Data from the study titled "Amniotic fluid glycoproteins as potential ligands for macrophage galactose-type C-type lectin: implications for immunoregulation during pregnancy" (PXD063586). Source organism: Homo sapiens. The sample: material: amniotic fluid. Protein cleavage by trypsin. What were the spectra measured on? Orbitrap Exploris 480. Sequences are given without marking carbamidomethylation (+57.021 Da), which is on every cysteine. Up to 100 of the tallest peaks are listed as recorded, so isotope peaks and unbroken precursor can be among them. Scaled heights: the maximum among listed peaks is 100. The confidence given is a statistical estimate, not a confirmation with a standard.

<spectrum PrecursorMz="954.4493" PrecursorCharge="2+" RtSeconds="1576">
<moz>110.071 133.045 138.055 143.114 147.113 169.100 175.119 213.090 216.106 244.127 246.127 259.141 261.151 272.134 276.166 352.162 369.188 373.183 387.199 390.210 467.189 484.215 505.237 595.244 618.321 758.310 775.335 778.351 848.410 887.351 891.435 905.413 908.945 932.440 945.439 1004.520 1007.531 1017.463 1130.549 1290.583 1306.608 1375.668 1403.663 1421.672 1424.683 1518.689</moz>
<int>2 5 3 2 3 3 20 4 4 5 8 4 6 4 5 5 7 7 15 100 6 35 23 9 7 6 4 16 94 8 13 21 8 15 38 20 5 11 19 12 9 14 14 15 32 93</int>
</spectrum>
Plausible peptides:
1. [Delta:H(2)C(2)]-ADRDQYELLCLDNTR, very likely
Monoisotopic mass: 1906.8843 Da
Share of listed intensity explained: 84%
Backbone bonds with an ion: 12 of 14
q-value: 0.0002
Species: Homo sapiens
Residues whose order the peaks leave open: A1-D2, Q5-Y6
Ions assigned:
- imm C(cam), 133.045
- y1, 175.119
- b2, 213.090
- y2-NH3, 259.141
- internal DR, 272.134
- y2, 276.166
- b3-NH3, 352.162
- b3, 369.188
- y3-NH3, 373.183
- y3, 390.210
- b4-NH3, 467.189
- b4, 484.215
- y4, 505.237
- b5-NH3, 595.244
- y5, 618.321
- b6-NH3, 758.310
- b6, 775.335
- y6, 778.351
- y13++, 848.410
- b7-NH3, 887.351
- y7, 891.435
- precursor-H2O++, 945.439
- y8, 1004.520
- b8, 1017.463
- b9, 1130.549
- b10, 1290.583
- a11, 1375.668
- b11, 1403.663
- y11, 1424.683
- b12, 1518.689